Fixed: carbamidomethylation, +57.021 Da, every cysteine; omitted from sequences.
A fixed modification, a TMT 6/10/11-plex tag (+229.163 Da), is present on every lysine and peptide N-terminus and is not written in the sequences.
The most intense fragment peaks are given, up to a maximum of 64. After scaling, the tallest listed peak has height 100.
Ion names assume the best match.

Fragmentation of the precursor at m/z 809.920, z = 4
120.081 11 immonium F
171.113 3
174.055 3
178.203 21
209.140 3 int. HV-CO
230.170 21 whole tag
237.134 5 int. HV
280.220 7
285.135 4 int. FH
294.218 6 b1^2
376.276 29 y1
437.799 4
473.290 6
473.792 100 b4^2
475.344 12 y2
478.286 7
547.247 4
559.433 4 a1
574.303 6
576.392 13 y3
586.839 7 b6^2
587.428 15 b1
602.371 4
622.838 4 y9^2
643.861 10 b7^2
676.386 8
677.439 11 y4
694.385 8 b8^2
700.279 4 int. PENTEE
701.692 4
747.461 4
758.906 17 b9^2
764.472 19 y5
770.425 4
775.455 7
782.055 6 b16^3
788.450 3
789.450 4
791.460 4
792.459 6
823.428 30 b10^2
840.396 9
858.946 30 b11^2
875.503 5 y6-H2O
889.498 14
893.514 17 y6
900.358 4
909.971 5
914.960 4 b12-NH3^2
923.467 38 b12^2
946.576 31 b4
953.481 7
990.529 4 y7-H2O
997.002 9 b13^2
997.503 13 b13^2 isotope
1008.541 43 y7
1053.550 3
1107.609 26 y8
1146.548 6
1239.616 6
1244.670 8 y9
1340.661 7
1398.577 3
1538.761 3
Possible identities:
1. KPFDPENTEEAEFHVDESTTVK, 99%
PTMs: only the fixed ones
Calculated monoisotopic mass: 3235.6493 Da
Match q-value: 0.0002
Measured neutral mass: 3235.651 Da

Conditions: The material is from Mus musculus. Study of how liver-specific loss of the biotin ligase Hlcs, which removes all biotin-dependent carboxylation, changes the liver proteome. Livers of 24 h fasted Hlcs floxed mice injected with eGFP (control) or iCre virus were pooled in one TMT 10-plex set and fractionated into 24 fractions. Conditions of this sample: run type: fraction series; material: liver; genotype: Hlcs floxed; time: 24 h fasted; tmt mix: eGFP-injected control and iCre-injected Hlcs liver knockout; fraction: 1. enzyme=trypsin. For these measurements the instrument was Orbitrap Fusion Lumos and fragmentation was done by HCD.